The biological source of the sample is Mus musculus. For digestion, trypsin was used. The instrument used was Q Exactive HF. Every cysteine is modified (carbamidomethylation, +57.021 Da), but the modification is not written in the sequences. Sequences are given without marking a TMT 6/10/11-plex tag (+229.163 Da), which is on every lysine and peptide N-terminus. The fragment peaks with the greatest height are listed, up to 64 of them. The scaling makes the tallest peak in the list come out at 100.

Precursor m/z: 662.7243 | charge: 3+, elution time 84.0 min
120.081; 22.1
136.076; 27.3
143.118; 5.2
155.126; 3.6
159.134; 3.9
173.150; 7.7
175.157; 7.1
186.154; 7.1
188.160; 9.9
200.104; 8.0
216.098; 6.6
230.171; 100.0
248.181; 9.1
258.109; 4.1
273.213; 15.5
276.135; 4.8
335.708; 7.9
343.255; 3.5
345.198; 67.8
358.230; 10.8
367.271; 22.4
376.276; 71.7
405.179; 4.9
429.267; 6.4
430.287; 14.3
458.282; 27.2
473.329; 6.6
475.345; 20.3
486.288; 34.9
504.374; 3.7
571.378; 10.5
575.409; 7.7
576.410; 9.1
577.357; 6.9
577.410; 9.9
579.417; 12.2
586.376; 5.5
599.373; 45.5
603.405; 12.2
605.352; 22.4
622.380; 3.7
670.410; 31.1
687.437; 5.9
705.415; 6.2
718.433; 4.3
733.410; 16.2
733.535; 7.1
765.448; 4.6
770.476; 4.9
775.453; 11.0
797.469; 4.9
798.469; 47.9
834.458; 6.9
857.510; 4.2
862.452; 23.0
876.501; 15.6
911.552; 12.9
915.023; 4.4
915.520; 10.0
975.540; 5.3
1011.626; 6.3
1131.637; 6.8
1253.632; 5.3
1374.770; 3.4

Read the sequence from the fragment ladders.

Neutral mass 1985.151 Da (precursor m/z 662.7243, 3+).

y series from the C-terminal end, starting value H2O + H+ (19.018):
y1 376.276: +357.258 = K(+229.16)
y2 733.535: +357.259 = K(+229.16)
y4 1011.626: +278.091 = a gap that may be D + Y, or F + M, or M + M(+15.99) (this step gives no order)
Spacing between the final y ion and MH+: 974.53 = a stretch of undetermined residues

Series: b; read from: N-terminus; start: a proton (1.007):
b1 345.198: +344.191 = D with the terminal +229.16
b2 458.282: +113.084 = L/I
b3 605.352: +147.070 = F
b4 733.410: +128.058 = Q
b5 862.452: +129.042 = E
b6 975.540: +113.088 = L/I
b8 1253.632: +278.092 = a gap that may be D + Y, or F + M, or M + M(+15.99) (this step gives no order)
From the last b ion to the whole peptide (MH+, less water): 714.52 = tentatively K(+229.16) + K(+229.16)

Combined: DLFQEL<278.092>KK. These steps give only the mass of each gap. Leu and Ile weigh the same, so both are written L.

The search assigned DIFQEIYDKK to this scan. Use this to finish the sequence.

YD accounts for the 278.092 gap (calc. 278.090).
Peptide mass: 1985.144 Da (calculated).

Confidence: 99%
Ion assignments: cleaved tag 230.171, y1 376.276, b1 345.198, Imm-Y 136.076, b2 458.282, b5 862.452, b3 605.352, y2 2+ 367.271, Imm-F 120.081, b4 733.410, a2 430.287, y2 733.535, a3 577.357, a5 834.458, y4 1011.626, a4 705.415, b8 1253.632, b6 975.540, int FQE 405.179